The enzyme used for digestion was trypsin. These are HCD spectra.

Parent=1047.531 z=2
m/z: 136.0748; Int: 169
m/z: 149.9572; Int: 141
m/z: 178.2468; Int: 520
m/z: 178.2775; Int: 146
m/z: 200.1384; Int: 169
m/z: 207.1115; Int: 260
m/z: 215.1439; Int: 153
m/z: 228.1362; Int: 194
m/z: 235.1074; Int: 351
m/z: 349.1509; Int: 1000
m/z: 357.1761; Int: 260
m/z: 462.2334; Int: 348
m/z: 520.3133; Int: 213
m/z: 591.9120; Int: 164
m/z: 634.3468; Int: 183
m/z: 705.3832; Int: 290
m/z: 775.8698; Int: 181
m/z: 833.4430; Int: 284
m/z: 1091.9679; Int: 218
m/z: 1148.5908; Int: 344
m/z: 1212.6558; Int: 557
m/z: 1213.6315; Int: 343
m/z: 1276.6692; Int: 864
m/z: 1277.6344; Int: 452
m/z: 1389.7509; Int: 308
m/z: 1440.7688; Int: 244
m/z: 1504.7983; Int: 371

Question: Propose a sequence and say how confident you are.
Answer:
* AYNLQDLGADTVQANLM(ox)LK: 99%

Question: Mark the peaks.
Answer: Imm-Y = 136.0748, a2 = 207.1115, b2 = 235.1074, b3 = 349.1509, internal-LQD = 357.1761, b4 = 462.2334, y4 = 520.3133, y5 = 634.3468, y6 = 705.3832, y7 = 833.4430, y10 = 1148.5908, y12-CH4SO = 1212.6558, y12 = 1276.6692, y13 = 1389.7509, y14-CH4SO = 1440.7688